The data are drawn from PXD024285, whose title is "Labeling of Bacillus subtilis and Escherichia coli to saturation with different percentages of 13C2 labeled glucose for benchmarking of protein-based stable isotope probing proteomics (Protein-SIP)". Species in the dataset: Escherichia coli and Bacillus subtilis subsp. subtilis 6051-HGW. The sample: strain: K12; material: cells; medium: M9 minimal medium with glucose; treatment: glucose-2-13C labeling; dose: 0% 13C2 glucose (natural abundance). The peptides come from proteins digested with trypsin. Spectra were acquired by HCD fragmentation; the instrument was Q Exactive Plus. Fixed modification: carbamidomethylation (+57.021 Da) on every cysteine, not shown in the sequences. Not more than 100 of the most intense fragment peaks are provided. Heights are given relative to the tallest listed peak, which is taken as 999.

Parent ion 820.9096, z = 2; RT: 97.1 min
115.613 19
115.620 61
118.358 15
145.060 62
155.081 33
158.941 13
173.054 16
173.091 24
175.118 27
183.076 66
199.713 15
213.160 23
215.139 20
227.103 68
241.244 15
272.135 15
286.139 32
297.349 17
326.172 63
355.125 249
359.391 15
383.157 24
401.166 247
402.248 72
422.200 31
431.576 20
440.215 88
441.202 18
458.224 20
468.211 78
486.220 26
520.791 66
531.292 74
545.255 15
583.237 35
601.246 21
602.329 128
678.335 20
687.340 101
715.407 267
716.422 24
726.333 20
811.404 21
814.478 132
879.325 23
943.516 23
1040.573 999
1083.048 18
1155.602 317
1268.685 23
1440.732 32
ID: EAN[+0.9840]GLDPEVLAEINR
Confidence: 0.98
Competing matches: none found
Mods: deamidation on N3
Formula: C69H113N19O27
Monoisotopic mass: 1639.8053 Da
Protein's organism: Escherichia coli
Fragment assignments: 145.060 int. N[+0.9840]G-CO, 173.054 int. N[+0.9840]G, 173.091 a2, 175.118 y1, 183.076 b2-H2O, 213.160 int. VL, 227.103 int. PE, 272.135 y2-NH3, 286.139 int. N[+0.9840]GL, 326.172 int. LDP, 355.125 b4-H2O, 401.166 int. N[+0.9840]GLD, 402.248 y3, 458.224 a5, 468.211 b5-H2O, 486.220 b5, 520.791 y9++, 531.292 y4, 583.237 b6-H2O, 601.246 b6, 602.329 y5, 715.407 y6, 814.478 y7, 943.516 y8, 1040.573 y9, 1155.602 y10, 1268.685 y11, 1440.732 y13